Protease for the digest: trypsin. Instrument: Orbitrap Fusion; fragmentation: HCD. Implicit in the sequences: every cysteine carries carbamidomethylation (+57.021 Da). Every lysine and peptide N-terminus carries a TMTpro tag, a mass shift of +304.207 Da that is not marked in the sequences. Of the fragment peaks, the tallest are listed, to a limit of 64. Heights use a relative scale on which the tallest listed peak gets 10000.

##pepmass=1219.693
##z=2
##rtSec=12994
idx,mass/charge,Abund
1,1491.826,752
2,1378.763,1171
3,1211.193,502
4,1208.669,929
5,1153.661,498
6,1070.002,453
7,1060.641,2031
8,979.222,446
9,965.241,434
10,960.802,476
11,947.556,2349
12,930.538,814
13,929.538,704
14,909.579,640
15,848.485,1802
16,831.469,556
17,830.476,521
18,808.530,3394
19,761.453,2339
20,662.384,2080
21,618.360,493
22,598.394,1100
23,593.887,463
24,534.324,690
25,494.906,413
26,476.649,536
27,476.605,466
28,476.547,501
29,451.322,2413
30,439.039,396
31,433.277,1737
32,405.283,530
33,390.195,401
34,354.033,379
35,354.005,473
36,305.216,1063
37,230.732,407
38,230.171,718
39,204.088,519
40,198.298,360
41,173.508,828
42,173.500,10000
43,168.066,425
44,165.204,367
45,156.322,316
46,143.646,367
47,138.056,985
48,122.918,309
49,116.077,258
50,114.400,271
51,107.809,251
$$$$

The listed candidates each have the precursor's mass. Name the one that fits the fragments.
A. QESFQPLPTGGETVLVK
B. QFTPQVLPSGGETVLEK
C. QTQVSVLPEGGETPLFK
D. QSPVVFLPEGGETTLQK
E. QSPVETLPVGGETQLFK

C = QTQVSVLPEGGETPLFK.

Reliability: 0.99
Fragment assignments:
ion	m/z
intact tag	305.216
a1	405.283
b1	433.277
y1	451.322
b2	534.324
y2	598.394
b3	662.384
b4	761.453
y4	808.530
b5-H2O	830.476
b5	848.485
y5	909.579
b6-H2O	929.538
b6-H2O M+1	930.538
b6	947.556
b7	1060.641
p-NH3²⁺	1211.193
y10	1378.763